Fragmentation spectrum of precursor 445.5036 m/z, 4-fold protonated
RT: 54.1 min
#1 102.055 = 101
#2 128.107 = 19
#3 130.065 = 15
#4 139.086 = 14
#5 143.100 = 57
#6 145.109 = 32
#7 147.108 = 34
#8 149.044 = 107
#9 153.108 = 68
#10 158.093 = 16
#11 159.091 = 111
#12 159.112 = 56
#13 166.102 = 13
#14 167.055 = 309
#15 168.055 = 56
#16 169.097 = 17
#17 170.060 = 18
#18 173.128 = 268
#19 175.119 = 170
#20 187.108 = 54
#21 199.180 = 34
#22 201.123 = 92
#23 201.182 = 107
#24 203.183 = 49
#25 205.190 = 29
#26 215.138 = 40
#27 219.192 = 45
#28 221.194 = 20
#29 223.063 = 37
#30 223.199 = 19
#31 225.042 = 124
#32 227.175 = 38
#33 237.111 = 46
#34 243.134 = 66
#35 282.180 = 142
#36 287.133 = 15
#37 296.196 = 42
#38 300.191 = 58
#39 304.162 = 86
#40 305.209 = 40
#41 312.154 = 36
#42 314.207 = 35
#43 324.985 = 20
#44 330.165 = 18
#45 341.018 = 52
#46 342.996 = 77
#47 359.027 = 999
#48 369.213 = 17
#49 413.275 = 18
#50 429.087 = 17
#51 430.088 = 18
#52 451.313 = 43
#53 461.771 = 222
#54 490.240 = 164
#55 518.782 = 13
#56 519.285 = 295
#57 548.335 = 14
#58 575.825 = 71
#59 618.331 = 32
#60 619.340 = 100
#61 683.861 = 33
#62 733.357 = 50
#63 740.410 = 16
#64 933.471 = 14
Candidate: VSILESLDK(itraq8)WER (confident)
Modified residues: an iTRAQ 8-plex tag on K9
Molecular formula: C73[13C]7H131N20[15N]O24
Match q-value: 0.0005
Neutral mass: 1777.985 Da
Residues the ladder does not order: V1-S2
Ions assigned:
y1: 175.12
y2: 304.16
y3: 490.24
y4++: 461.77
y5++: 519.29
y6++: 575.83
y7++: 619.34
y8++: 683.86
y9++: 740.41
b2: 187.11
b3: 300.19
b4: 413.28
y1-NH3: 158.09
y2-NH3: 287.13
y3-NH3++: 237.11
b2-H2O: 169.10
b3-H2O: 282.18
a2: 159.11
internal-SIL-H2O: 296.20
internal-LES-H2O: 312.15
internal-SIL: 314.21
internal-LES: 330.17
imm. E: 102.06
imm. W: 159.09

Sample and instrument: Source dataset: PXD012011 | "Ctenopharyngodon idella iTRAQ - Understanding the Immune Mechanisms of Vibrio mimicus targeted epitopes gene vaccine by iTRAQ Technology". Organism(s): Ctenopharyngodon idella. enzyme=trypsin. The mass spectrometer used for acquisition was Q Exactive.